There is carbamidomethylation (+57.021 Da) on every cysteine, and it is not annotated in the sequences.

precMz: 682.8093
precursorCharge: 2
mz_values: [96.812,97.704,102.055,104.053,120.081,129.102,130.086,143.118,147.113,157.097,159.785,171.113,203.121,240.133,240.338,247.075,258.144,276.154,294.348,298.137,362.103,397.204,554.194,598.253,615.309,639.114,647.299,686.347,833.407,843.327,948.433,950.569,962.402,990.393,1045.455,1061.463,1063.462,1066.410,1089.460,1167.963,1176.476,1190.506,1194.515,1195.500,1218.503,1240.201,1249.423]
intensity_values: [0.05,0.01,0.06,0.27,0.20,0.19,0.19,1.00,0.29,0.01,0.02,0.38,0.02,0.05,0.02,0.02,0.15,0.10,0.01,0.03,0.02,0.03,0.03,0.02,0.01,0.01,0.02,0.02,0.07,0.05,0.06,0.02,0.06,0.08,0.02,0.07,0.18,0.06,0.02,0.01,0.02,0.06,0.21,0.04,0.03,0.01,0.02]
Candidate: no reliable match
Precursor neutral mass: 1363.604 Da

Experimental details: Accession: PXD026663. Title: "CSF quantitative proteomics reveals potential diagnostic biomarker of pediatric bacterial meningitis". Species sampled: Homo sapiens. Experimental condition: material: cerebrospinal fluid. Cleaved with trypsin. Recorded on Q Exactive. Charge deconvolution was applied to those fragments whose charge was readable.